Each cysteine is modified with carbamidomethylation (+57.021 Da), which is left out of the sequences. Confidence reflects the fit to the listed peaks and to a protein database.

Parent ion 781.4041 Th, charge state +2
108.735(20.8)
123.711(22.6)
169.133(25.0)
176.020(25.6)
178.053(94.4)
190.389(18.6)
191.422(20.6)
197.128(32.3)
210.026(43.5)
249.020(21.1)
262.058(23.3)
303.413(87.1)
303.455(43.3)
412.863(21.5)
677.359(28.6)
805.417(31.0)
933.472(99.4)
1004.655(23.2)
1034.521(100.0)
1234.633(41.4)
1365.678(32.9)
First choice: VPMSLTGAGAGGTTVSR 90%
PTMs: none; Precursor error: +0.4 ppm; From protein: Uncharacterized protein, isoform A (Dvir\GJ14541, B4MC03); Residues: 25-41; Species: Drosophila virilis; Measured neutral mass: 1560.794 Da
Peak assignments: 677.36 -> y7, 805.42 -> y9 +GA, 933.47 -> y11 +GA, 1034.52 -> y12 +T, 1234.63 -> y14 +SL, 1365.68 -> y15 +M, 197.13 -> b2 +VP, 169.13 -> a2

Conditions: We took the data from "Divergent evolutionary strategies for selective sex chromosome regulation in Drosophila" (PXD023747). The sample comes from Drosophila virilis. Recorded for this sample: treatment: FLAG pull-down of MSL2vir-FLAG; extract: anti-FLAG affinity purification, on-bead tryptic digest. Digestion enzyme: trypsin. The fragmentation method was HCD, and the measurements were made on Q Exactive HF.